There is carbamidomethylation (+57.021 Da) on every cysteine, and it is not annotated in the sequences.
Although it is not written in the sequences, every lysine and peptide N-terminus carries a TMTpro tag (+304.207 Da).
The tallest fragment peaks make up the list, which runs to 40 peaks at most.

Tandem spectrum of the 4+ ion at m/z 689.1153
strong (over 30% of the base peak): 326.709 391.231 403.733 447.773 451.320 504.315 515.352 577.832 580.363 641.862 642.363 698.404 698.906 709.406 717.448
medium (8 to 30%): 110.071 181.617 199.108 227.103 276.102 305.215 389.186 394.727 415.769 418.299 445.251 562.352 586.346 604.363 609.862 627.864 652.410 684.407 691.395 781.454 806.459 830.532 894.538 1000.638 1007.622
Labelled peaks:
- 110.071: imm(H)
- 199.108: int. PE-CO
- 227.103: int. PE
- 276.102: int. M(+15.99)Q
- 305.215: whole tag
- 326.709: b3^2+
- 389.186: int. IM(+15.99)Q
- 391.231: b4^2+
- 394.727: y4-H2O^2+
- 403.733: y4^2+
- 445.251: y5-H3PO4^2+
- 447.773: b5^2+
- 451.320: y1
- 504.315: b6^2+
- 515.352: b2
- 562.352: y2-H2O
- 577.832: b7^2+
- 580.363: y2
- 641.862: b8^2+
- 642.363: b8^2+ iso1
- 652.410: b3
- 691.395: y3-H2O
- 698.404: b9^2+
- 698.906: b9^2+ iso1
- 709.406: y3
- 781.454: b4
- 806.459: y4
- 894.538: b5
- 1007.622: b6
Top hit: PLHELIM(+15.99)QLLEET(+79.97)PEEK (prob. 99%)
Modified residues: oxidation on M7 and phosphorylation on T13
Formula: C107[13C]14H200N23[15N]4O40PS
Backbone bonds with an ion: 12 of 16
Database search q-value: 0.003
Order not shown by the fragments: P1-L2, L10-T13

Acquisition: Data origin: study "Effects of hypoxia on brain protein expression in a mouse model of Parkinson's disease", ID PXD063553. The analysed material came from Mus musculus. Experimental condition: strain: C57BL/6J; material: substantia nigra; extract: phosphopeptide enrichment (Fe-NTA); method: TMTpro multiplex, Orbitrap LC-MS/MS; mixed conditions: alpha-synuclein monomer or preformed fibril injection, normoxia (21% oxygen) or hypoxia (11% oxygen). Enzyme: trypsin. The fragmentation method was HCD.